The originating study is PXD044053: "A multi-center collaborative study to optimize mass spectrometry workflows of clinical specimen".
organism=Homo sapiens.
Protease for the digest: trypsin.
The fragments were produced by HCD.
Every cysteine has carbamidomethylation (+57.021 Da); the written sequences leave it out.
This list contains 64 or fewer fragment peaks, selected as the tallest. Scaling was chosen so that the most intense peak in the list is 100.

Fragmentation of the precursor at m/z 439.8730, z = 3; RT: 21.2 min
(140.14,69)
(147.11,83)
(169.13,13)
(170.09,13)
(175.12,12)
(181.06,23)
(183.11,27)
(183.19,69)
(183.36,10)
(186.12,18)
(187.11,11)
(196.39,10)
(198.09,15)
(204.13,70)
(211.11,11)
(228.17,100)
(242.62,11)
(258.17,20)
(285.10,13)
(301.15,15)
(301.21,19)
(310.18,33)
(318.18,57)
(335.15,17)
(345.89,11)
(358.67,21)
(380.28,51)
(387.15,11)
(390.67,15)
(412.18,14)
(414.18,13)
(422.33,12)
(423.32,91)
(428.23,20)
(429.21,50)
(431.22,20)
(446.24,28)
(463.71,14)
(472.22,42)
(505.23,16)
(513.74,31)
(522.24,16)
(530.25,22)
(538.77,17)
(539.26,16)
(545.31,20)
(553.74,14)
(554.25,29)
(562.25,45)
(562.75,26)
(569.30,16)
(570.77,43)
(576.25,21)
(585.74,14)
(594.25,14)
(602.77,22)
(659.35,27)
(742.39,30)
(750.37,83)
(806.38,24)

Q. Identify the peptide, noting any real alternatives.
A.
1) LNM(ox)HM(ox)NVQNGK [99%]

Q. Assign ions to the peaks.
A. [(147.11, "y1+"), (186.12, "y2-H2O+"), (187.11, "y2-NH3+"), (204.13, "y2+"), (211.11, "b2-NH3+"), (301.15, "y3-NH3+"), (318.18, "y3+"), (428.23, "y4-H2O+"), (429.21, "y4-NH3+"), (446.24, "y4+"), (463.71, "y8-NH3++"), (472.22, "y8++"), (545.31, "y5+"), (570.77, "y10-CH4SO++"), (594.25, "y10-NH3++"), (602.77, "y10++"), (742.39, "y7-CH4SO+"), (806.38, "y7+")]

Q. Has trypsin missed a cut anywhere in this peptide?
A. None.